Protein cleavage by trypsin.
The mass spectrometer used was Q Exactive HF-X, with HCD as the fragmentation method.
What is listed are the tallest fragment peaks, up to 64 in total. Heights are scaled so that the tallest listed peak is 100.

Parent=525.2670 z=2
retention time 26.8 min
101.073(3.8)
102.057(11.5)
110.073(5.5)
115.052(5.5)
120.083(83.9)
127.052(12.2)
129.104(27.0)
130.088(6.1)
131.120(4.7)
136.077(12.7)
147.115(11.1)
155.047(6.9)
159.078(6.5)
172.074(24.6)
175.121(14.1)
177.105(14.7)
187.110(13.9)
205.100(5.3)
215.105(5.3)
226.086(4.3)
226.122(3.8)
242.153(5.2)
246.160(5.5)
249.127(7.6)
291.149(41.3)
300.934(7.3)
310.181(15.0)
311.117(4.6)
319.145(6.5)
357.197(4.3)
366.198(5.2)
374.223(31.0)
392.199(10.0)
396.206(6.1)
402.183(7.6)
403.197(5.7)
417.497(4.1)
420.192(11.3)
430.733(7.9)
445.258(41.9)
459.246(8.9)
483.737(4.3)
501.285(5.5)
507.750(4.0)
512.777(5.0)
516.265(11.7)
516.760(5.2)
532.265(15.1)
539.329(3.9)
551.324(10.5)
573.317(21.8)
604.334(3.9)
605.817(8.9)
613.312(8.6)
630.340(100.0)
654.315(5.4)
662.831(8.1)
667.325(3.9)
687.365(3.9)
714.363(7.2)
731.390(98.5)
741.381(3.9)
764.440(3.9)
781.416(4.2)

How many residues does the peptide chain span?
Number of residues: 12.

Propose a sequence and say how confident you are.
GGGFTGQAGAAR - 0.99

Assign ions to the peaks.
y1 +R = 175.121; y2 +A = 246.160; y4 +GA = 374.223; y5 +A = 445.258; y6 +Q = 573.317; y7 +G = 630.340; y8 +T = 731.390; y8 2+ = 366.198; b2 +GG = 115.052; b3 +G = 172.074; b4 +F = 319.145; b5 +T = 420.192; y4-NH3 = 357.197; y7-NH3 = 613.312; y8-NH3 = 714.363; y9-H2O 2+ = 430.733; b5-H2O = 402.183; a4 = 291.149; a5 = 392.199; precursor-H2O 2+ = 516.265; TG internal = 159.078; GF-CO internal = 177.105; GF internal = 205.100; FT internal = 249.127; imm Q = 101.073; imm F = 120.083

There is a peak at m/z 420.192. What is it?
The ion at m/z 420.192 is b5, corresponding to the first 5 residues (GGGFT), charge 1+.

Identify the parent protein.
Small ribosomal subunit protein uS9 (rpsI, A0A2R7ZUI6, Carnobacterium divergens), residues 69 to 80; number of other genes with the same peptide: 1.